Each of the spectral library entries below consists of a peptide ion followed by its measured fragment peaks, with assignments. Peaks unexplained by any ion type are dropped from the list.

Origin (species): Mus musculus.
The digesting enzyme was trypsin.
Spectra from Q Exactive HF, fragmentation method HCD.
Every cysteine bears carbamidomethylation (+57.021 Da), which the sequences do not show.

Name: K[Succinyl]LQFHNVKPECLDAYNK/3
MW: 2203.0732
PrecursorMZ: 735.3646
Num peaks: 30
101.071 50 Imm-Q
102.055 47 Imm-E
110.071 147 Imm-H
120.081 217 Imm-F
129.102 999 y1-H2O
130.086 128 y1-NH3
136.076 343 Imm-Y
147.113 162 y1
201.123 103 a1
244.129 96 y2-NH3
261.156 160 y2
314.207 348 a2
342.203 125 b2
351.176 29 internal-HNV
387.133 59 internal-PEC
424.218 61 y3
434.718 29 b6²⁺
470.259 94 b3
495.254 105 y4
555.250 68 y9²⁺
610.286 47 y5
615.244 77 internal-PECLD
619.296 38 y10²⁺
754.380 39 b5
868.425 108 b6
883.389 54 y7
923.436 29 y15-NH3²⁺
967.497 93 b7
1095.604 33 b8
1109.499 166 y9
P(correct): 90%

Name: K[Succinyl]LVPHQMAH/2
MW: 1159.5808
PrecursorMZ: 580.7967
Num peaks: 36
101.071 15 Imm-Q
110.071 344 Imm-H
156.077 528 y1
201.123 195 a1
207.123 34 internal-PH-CO
209.103 22 y2-H2O
227.113 106 y2
235.119 211 internal-PH
260.106 14 internal-QM
266.124 51 internal-HQ
312.140 30 y5²⁺
314.207 999 a2
324.193 59 b2-H2O
331.143 40 internal-QMA
334.187 19 internal-VPH
342.202 430 b2
358.153 69 y3
360.665 89 y6²⁺
363.177 154 internal-PHQ
397.165 36 internal-HQM
402.224 36 b6²⁺
410.198 22 y7²⁺
413.272 39 a3
441.271 180 b3
468.202 131 y4-H2O
469.188 87 y4-NH3
486.211 99 y4
494.218 98 internal-PHQM
565.255 219 internal-PHQMA
623.270 130 y5
675.375 22 b5
720.323 391 y6
803.441 19 b6
819.390 78 y7
934.466 18 b7
1005.512 19 b8
P(correct): 90%